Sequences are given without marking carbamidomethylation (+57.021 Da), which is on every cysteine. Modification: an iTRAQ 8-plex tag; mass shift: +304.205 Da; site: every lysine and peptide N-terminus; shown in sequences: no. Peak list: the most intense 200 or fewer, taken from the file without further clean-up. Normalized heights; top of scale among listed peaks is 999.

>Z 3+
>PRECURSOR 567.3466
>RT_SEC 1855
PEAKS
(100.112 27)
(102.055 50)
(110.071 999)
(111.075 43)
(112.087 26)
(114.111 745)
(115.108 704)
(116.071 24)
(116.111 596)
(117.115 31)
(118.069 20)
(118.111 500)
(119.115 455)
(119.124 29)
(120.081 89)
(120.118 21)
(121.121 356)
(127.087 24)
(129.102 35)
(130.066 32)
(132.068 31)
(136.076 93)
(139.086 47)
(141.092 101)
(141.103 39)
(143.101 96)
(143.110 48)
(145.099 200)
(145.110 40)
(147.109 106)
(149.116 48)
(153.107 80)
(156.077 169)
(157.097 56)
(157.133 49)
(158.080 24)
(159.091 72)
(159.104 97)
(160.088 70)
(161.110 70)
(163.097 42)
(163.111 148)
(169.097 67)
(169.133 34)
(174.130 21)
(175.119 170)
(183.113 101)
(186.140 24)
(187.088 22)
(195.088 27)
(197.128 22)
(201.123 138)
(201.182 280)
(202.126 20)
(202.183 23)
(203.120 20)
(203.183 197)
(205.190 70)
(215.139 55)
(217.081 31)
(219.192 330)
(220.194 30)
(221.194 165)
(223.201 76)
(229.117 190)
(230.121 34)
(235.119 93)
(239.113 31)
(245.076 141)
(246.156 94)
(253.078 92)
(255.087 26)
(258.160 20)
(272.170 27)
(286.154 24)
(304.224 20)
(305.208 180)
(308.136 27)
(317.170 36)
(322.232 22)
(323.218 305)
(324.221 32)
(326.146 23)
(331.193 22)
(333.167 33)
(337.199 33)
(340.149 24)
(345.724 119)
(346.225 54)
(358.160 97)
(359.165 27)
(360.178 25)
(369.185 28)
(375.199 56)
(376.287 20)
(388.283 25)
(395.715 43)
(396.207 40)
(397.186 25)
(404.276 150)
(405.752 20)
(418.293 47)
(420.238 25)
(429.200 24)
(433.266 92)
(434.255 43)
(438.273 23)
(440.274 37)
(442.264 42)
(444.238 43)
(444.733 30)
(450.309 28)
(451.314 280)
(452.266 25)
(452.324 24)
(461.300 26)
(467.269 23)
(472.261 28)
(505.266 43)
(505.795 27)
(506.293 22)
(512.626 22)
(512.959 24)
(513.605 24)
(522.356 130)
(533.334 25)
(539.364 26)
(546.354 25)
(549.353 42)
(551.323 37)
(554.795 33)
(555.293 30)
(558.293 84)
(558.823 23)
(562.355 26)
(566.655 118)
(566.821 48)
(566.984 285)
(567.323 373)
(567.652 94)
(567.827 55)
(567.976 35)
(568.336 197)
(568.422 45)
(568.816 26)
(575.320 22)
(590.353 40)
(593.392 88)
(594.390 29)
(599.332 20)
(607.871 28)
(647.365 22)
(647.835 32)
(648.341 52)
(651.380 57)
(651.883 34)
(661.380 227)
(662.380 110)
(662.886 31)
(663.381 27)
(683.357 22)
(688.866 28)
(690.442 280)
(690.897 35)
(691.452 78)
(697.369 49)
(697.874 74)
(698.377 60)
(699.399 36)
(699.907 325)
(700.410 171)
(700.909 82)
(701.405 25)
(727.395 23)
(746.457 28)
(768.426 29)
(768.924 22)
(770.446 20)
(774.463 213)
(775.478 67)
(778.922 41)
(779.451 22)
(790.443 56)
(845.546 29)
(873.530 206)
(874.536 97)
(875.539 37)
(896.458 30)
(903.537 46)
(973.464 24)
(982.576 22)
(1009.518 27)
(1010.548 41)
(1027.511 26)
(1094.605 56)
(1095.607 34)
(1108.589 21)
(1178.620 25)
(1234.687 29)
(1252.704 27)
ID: QLDIVHPAAK [99%]
Modifications: only the fixed ones
Chemical formula: C63[13C]14H130N20[15N]2O20
Explained intensity: 39%
Bond coverage: 9 of 9
Order taken from the database: none
Fragment annotation: 451.314: y1, 522.356: y2, 593.392: y3, 690.442: y4, 345.724: y4^2+, 433.266: b1, 546.354: b2, 661.380: b3, 774.463: b4, 873.530: b5, 505.795: b6^2+, 110.071: Imm-H, 114.111: tag reporter, 115.108: tag reporter, 116.111: tag reporter, 117.115: tag reporter, 118.111: tag reporter, 119.115: tag reporter, 120.118: tag reporter, 121.121: tag reporter, 111.075: Imm-H iso1, 346.225: y4^2+ iso1, 506.293: b6^2+ iso1, 594.390: y3 iso1, 662.380: b3 iso1, 663.381: b3 iso2, 874.536: b5 iso1, 875.539: b5 iso2

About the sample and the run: Sample source (organism): Penaeus vannamei. Conditions of this sample: material: hepatopancreas; treatment: white spot syndrome virus infection; time: 12 h post infection. Digest: trypsin. MS used: Q Exactive HF.